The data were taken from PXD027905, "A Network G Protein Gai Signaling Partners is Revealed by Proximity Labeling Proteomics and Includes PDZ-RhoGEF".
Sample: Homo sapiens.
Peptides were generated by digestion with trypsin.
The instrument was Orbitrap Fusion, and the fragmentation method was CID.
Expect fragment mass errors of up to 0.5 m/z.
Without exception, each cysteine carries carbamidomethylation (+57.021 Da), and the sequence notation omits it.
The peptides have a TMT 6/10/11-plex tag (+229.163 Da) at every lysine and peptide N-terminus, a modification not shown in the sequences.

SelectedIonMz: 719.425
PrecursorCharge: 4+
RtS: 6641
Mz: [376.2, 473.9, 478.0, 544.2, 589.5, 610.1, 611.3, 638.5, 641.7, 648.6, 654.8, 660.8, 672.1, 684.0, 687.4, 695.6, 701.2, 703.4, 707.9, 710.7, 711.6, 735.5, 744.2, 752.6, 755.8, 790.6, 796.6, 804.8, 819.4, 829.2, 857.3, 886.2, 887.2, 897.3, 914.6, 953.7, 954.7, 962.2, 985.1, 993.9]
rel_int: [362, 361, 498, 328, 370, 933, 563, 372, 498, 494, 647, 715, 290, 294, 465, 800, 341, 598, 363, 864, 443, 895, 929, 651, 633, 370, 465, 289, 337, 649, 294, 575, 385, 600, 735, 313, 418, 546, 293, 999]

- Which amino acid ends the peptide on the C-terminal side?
  Lysine (K).

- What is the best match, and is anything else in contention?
  VFIYHGSANGINTKPTQVLK
Confidence: 0.99

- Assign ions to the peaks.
  376.2 y1 | 473.9 b6^2 | 589.5 b3 | 610.1 b9^2 | 638.5 b10^2 | 829.2 y11^2 | 886.2 y12^2 | 914.6 y6 | 993.9 y15^2

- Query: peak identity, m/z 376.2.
  mz=376.2; ion=y1; description=the last residue (K), charge 1+

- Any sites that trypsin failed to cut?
  None present.